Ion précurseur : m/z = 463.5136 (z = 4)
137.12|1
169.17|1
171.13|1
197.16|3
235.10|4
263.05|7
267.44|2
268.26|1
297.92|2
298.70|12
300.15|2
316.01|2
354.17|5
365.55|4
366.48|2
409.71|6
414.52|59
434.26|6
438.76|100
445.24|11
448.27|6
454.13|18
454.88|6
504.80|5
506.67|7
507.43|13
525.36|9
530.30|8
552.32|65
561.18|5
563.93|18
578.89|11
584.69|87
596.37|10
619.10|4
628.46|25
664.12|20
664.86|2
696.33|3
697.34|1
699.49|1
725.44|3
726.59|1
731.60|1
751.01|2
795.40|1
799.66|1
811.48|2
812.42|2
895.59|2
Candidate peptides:
- VPHR(+10)DDLIGLEAAYK(+8)K(+8)	99%
Molecular formula: C64[13C]18H133N15[15N]8O24 | Calculated mass: 1850.0260 Da | Intensity explained: 55% | Bonds covered: 10 of 15 | Protein: UDP-N-acetylmuramoyl-L-alanyl-D-glutamate--L-lysine ligase (murE, P65479) | Precursor neutral mass: 1850.025 Da | Residues whose order the peaks leave open: H3-D5, D6-L7, Y14-K16
Peak annotations: 454.13: y3+, 525.36: y4+, 596.37: y5+, 298.70: y5++, 725.44: y6+, 895.59: y8+, 448.27: y8++, 504.80: y9++, 619.10: y11++, 584.69: y15+++, 197.16: b2+, 507.43: b9++, 563.93: b10++, 628.46: b11++, 664.12: b12++, 578.89: y15-H2O+++, 552.32: y14+++ or y10-H2O++, 726.59: y6+ iso1

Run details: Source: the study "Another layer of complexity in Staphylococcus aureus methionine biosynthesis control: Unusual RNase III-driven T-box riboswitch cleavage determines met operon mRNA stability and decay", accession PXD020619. This sample is of Staphylococcus aureus subsp. aureus str. Newman origin. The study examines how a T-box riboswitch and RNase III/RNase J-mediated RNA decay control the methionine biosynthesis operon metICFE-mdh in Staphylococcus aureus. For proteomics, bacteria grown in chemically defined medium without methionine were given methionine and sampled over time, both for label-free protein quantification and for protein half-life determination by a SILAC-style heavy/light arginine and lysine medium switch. Conditions of this sample: strain: Newman; material: cells; medium: chemically defined medium without methionine; treatment: methionine addition after methionine deprivation; dose: 10 mM methionine. Protease: trypsin. MS2 resolution: low (0.5 m/z tolerance).